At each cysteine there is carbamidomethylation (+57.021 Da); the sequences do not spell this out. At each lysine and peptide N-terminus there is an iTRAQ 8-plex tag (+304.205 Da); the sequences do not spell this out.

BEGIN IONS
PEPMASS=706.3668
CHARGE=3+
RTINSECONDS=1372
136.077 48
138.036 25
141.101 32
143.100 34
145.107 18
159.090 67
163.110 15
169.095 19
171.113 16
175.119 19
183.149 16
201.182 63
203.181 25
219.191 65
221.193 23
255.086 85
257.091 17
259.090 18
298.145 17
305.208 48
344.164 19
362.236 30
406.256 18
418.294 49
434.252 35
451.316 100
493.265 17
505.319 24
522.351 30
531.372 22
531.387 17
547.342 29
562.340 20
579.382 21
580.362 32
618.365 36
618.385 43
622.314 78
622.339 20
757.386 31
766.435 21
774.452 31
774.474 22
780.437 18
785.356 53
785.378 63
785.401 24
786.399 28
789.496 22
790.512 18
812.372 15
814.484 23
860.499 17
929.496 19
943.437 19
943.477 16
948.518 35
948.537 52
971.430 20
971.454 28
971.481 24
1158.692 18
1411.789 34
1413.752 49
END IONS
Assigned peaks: y1 451.316, y2 522.351, y4 780.437, b1 362.236, b3 622.314, b4 785.378, b5 971.454, a4 757.386, immonium Y 136.077, immonium W 159.090
Rank 1: GMEYWPTPAEEAK (0.99)
Modified residues: only the fixed ones
Elemental formula: C82[13C]14H145N21[15N]2O28S
Mass error: +1.2 ppm
Bonds covered: 7 of 12
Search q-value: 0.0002
Neutral mass: 2116.079 Da

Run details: This sample is of Arachis hypogaea origin. Sample details: run type: fraction series; material: shell; extract: high-pH reversed-phase peptide fraction; itraq channels: mixed treatment conditions. Peptides were generated by digestion with trypsin. The data come from TripleTOF 5600.